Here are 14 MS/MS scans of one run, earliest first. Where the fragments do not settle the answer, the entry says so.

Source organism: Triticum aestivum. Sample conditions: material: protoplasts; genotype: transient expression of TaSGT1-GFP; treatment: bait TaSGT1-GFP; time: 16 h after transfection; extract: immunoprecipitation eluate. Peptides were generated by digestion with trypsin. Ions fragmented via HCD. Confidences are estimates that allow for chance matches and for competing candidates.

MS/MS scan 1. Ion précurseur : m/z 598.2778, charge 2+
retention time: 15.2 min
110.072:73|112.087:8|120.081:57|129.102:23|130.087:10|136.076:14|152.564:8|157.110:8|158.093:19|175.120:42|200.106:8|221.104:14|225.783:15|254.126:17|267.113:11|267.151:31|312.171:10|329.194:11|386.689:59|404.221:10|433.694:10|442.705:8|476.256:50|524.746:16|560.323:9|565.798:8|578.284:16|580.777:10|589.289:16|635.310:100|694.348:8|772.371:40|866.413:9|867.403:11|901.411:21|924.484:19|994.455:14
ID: FFEHGSSTQR
Reliability: 0.98
Labelled peaks:
- imm(H), 110.072
- imm(R-NH3), 112.087
- imm(F), 120.081
- y1-H2O, 157.110
- y1-NH3, 158.093
- y1, 175.120
- a2, 267.151
- y7++, 386.689
- y3, 404.221
- y9++, 524.746
- y5, 578.284
- y6, 635.310
- y7, 772.371
- y8, 901.411

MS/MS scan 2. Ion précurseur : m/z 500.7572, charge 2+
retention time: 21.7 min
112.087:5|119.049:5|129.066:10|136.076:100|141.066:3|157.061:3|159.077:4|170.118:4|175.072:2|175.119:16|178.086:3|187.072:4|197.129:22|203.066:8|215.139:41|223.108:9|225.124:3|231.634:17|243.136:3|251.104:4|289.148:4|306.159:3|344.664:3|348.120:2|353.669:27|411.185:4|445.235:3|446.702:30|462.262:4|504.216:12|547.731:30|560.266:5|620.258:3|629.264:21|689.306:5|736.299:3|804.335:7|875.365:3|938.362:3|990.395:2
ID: unassigned

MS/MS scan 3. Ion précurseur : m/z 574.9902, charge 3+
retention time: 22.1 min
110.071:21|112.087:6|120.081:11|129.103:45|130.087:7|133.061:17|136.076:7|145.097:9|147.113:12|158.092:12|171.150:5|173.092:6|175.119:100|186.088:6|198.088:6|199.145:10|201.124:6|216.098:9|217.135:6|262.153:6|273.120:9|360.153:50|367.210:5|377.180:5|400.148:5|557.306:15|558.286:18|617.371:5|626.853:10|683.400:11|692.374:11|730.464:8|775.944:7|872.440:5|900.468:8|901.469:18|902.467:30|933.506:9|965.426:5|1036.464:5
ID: no peptide assigned

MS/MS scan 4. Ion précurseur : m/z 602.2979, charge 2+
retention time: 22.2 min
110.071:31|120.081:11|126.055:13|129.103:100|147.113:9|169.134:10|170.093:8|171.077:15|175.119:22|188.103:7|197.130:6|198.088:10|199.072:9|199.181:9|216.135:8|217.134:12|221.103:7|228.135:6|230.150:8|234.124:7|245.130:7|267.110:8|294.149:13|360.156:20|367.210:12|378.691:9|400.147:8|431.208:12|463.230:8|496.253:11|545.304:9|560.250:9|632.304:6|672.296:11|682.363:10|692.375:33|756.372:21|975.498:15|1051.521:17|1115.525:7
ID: NFM[+15.9949]LHEAVAR
Reliability: 0.65
Labelled peaks:
- imm(H), 110.071
- imm(F), 120.081
- y1, 175.119
- a2, 234.124
- y8-NH3++, 463.230
- y5, 545.304
- y6, 682.363

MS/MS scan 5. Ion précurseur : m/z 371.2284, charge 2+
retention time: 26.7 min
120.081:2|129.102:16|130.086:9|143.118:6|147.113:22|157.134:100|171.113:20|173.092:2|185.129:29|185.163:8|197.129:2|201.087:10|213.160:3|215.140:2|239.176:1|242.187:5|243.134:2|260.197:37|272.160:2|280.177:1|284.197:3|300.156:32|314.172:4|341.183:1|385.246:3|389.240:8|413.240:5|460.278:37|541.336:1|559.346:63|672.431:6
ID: unknown

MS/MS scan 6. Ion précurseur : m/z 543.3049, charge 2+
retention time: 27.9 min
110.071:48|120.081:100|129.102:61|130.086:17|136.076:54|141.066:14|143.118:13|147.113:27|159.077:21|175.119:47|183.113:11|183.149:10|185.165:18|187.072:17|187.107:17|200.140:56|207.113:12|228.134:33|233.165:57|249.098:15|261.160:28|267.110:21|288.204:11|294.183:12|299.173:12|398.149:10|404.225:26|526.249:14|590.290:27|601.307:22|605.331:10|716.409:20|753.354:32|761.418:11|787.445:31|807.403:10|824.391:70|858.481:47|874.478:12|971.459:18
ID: NLAASVQNIR
Reliability: 0.85
Labelled peaks:
- y1, 175.119
- a2, 200.140
- b2, 228.134
- y2, 288.204
- b3, 299.173
- y6, 716.409
- y7, 787.445
- y8, 858.481
Probably mixed in: IFAYADTQR (2+, m/z 542.77): b2 261.160, y3 404.225, y5 590.290, y6 753.354, y7 824.391, y8 971.459

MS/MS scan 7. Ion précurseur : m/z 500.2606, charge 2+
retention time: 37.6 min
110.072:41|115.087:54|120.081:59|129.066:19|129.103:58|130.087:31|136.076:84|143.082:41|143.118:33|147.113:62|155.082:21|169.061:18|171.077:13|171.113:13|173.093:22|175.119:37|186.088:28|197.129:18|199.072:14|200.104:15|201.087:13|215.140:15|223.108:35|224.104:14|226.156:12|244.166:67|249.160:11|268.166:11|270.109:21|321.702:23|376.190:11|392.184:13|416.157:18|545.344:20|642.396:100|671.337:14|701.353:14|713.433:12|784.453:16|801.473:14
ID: GQLYDYLK
Reliability: 0.45
Labelled peaks:
- y1-H2O, 129.103
- y1-NH3, 130.087
- imm(Y), 136.076
- y1, 147.113
- b2-NH3, 169.061
- b2, 186.088
- int. LYD, 392.184
- y5, 701.353

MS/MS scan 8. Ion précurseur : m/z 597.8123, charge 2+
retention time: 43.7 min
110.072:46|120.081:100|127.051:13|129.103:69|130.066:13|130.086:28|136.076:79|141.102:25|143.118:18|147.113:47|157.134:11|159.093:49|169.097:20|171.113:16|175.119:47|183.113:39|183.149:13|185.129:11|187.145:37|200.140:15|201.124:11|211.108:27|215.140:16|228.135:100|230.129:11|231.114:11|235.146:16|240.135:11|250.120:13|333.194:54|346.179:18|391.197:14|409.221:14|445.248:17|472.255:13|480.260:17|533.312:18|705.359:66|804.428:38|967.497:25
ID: LNYVGDSIWK
Reliability: 0.95
Labelled peaks:
- y1-H2O, 129.103
- y1-NH3, 130.086
- imm(Y), 136.076
- y1, 147.113
- imm(W), 159.093
- int. SI-H2O, 183.113
- a2, 200.140
- int. SI, 201.124
- b2-NH3, 211.108
- b2, 228.135
- y2, 333.194
- b3, 391.197
- b4-H2O, 472.255
- y4, 533.312
- y6, 705.359
- y7, 804.428
- y8, 967.497

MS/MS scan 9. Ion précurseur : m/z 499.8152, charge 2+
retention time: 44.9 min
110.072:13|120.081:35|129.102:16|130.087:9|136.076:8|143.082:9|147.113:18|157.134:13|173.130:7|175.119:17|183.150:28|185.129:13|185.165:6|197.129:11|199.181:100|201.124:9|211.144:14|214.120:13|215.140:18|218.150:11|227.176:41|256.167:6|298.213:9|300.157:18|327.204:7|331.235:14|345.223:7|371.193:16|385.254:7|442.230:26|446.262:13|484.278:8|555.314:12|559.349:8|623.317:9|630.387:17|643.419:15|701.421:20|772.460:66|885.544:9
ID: LLAAALDIAK
Reliability: 0.99
Labelled peaks:
- y1-H2O, 129.102
- y1-NH3, 130.087
- int. AA, 143.082
- y1, 147.113
- int. LA-CO, 157.134
- int. LA, 185.129
- a2, 199.181
- y2-NH3, 201.124
- int. AAA, 214.120
- y2, 218.150
- b2, 227.176
- int. LAA, 256.167
- b3, 298.213
- int. ALD, 300.157
- int. LAAA, 327.204
- y3, 331.235
- int. AALD, 371.193
- y4, 446.262
- y5, 559.349
- y6, 630.387
- y7, 701.421
- y8, 772.460
- y9, 885.544

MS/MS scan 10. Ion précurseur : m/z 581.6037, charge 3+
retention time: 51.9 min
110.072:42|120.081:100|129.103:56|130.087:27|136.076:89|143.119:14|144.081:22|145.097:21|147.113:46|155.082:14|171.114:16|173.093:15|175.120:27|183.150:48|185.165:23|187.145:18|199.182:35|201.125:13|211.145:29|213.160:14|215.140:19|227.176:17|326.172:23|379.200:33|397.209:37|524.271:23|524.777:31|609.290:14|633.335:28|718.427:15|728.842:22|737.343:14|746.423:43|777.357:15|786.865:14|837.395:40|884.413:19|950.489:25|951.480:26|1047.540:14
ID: not identified

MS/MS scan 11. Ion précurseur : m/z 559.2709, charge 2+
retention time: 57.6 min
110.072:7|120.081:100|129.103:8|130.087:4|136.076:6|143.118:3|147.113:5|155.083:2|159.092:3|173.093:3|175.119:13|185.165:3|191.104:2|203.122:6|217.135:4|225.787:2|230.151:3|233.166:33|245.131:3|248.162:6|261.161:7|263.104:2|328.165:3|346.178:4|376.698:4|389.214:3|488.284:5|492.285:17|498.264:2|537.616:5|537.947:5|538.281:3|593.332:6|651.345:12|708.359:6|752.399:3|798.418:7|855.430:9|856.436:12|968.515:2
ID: not identified
Several fragments fit a peptide of similar m/z: FLFDTPFTK (2+, m/z 558.29): y1 147.113, y2 248.162, b2 261.161, y4 492.285, y5 593.332, y6 708.359, y7 855.430, y8 968.515

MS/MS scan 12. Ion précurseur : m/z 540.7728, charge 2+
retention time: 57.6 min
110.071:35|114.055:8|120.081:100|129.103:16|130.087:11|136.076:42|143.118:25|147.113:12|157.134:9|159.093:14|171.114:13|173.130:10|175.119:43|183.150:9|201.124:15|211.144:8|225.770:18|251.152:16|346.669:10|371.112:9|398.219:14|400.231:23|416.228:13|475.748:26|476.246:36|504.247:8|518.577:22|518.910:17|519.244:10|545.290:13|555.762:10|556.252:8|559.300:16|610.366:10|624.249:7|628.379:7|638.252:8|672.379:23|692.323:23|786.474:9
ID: unassigned

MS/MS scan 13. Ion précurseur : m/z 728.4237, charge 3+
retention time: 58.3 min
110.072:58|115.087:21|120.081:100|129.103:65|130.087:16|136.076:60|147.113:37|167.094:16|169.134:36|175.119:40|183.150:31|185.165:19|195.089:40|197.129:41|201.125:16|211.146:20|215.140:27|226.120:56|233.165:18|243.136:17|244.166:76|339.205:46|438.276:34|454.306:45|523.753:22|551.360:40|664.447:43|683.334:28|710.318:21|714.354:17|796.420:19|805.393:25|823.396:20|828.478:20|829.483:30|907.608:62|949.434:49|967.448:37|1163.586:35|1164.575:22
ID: ELENHSIGSPVLPQIVLLPK
Reliability: 0.90
Labelled peaks:
- imm(H), 110.072
- y1-H2O, 129.103
- y1-NH3, 130.087
- y1, 147.113
- a2, 215.140
- b2, 243.136
- y2, 244.166
- int. LPQ, 339.205
- int. VLPQ, 438.276
- y8++, 454.306
- b10-H2O++, 523.753
- int. PQIVL, 551.360
- int. PQIVLL, 664.447
- b6, 710.318
- b7-H2O, 805.393
- b7, 823.396
- y8, 907.608
- b9-H2O, 949.434
- b9, 967.448
- b11, 1163.586

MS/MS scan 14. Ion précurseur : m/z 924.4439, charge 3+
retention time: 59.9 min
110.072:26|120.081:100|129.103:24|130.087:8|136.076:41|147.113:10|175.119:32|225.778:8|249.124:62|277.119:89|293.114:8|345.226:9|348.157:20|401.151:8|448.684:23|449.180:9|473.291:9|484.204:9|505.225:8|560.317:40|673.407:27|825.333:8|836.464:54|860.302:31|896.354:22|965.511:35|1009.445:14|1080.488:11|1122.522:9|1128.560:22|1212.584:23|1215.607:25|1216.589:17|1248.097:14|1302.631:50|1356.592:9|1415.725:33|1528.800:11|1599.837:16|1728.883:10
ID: unassigned